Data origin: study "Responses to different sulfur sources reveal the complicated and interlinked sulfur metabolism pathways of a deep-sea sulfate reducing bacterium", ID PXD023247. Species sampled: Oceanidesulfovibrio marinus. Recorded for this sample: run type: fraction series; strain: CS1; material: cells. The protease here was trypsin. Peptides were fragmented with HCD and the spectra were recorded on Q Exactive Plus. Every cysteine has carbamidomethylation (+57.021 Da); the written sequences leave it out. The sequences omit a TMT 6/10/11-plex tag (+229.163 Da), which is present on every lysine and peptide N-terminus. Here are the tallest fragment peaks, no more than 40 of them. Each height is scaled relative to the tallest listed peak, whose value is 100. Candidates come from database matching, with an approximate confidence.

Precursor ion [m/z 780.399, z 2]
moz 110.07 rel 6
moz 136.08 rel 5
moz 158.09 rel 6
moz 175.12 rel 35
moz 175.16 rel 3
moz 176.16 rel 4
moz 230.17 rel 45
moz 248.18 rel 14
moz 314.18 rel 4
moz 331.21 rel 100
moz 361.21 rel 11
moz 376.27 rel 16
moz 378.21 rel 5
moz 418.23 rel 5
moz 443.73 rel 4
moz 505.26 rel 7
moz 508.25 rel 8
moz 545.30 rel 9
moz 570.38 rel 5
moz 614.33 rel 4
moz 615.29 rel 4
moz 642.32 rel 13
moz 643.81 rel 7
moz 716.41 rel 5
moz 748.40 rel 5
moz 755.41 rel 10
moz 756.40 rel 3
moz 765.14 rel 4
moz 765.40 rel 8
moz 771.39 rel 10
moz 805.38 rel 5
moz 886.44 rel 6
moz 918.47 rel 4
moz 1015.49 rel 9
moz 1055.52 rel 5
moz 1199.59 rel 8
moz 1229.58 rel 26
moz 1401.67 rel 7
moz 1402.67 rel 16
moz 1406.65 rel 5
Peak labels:
m/z 175.12: y1+
m/z 331.21: y3+
m/z 545.30: y5+
m/z 805.38: y7+
m/z 918.47: y8+
m/z 1055.52: y9+
m/z 1199.59: y11+
m/z 361.21: b1+
m/z 418.23: b2+
m/z 505.26: b3+
m/z 642.32: b4+
m/z 755.41: b5+
m/z 886.44: b6+
m/z 443.73: b6++
m/z 1015.49: b7+
m/z 508.25: b7++
m/z 1229.58: b9+
m/z 615.29: b9++
m/z 643.81: b10++
m/z 158.09: y1-NH3+
m/z 314.18: y3-NH3+
m/z 614.33: a4+
m/z 771.39: precursor-H2O++
m/z 110.07: immonium H
m/z 230.17: whole tag
Peptide call: MGSHIMEVDGVR
Estimated confidence: 0.99
Could also be: -
PTMs: only the fixed ones; Monoisotopic mass: 1558.7799 Da; Explained intensity: 77%; Protein: 1,4-alpha-glucan branching enzyme GlgB (glgB, A0A6M4X8Z9); Residues: 32-43; Protein's organism: Oceanidesulfovibrio marinus; Neutral mass: 1558.783 Da; Order taken from the database: V8-D9